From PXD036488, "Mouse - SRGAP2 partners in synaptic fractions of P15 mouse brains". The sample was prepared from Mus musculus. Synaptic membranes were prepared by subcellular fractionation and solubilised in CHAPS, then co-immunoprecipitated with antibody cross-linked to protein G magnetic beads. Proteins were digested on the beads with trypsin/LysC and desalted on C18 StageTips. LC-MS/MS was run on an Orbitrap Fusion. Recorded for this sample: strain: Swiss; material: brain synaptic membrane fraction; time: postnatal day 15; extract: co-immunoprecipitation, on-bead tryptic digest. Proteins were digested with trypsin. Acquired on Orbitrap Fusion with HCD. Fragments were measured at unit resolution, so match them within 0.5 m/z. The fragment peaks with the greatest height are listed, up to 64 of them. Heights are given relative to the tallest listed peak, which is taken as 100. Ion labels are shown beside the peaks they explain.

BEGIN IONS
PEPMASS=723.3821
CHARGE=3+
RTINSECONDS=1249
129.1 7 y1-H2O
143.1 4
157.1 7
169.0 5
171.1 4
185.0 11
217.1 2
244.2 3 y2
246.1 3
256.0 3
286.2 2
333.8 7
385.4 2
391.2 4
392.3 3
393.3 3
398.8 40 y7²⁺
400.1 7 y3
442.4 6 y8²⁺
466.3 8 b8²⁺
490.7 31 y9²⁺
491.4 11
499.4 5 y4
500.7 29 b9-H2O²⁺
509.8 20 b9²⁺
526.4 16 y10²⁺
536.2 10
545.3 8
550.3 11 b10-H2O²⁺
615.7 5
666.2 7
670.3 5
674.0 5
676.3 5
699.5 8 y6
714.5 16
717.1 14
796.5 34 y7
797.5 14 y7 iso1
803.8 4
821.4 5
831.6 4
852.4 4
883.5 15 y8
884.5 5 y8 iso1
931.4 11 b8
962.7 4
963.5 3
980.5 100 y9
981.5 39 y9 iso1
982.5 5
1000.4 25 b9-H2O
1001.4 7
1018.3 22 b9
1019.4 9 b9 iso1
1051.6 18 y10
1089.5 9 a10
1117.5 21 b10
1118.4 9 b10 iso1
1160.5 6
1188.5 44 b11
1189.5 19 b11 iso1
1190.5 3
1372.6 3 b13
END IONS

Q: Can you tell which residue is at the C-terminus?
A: That is lysine (K).

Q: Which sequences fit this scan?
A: VDRETNTDSVAPSPTVVRPK
Estimated confidence: very strong

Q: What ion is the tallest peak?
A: m/z 980.5 = y9; the last 9 residues (PSPTVVRPK), charge 1+.

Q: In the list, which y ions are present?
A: y2, y3, y4, y6, y7, y8, y9 and y10.

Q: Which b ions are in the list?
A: b8, b9, b10, b11 and b13.